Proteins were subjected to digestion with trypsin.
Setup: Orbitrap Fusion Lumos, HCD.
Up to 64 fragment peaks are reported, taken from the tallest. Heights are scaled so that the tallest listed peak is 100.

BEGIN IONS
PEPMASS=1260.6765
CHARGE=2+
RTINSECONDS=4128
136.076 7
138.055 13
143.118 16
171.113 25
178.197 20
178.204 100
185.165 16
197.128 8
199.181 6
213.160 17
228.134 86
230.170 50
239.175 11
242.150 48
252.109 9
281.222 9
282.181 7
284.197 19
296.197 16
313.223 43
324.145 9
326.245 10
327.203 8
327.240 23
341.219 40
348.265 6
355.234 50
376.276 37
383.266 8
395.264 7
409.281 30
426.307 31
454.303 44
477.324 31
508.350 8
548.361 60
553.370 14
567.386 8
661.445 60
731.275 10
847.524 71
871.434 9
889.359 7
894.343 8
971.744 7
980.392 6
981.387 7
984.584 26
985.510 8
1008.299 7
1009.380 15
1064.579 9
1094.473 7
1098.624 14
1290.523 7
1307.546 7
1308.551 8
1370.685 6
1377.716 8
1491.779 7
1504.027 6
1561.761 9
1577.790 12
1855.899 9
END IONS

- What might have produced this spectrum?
  VAGLLVLNYSNDYNHWLATK(+229.16)
Assignment confidence: 0.99

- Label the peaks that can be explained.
  228.134 b3, 847.524 y5, 661.445 y4, 548.361 y3, 230.170 intact tag, 355.234 AGLL internal, 242.150 AGL internal, 454.303 b5, 313.223 a4, 341.219 b4, 376.276 y1, 477.324 y2, 426.307 a5, 984.584 y6, 171.113 b2, 284.197 GLL internal, 213.160 LV internal, 143.118 a2, 185.165 LV-CO internal, 1098.624 y7, 553.370 b6, 1577.790 y11, 326.245 LLV internal, 324.145 HW internal, 252.109 NH internal, 327.203 VLN internal, 383.266 GLLV internal, 136.076 Imm-Y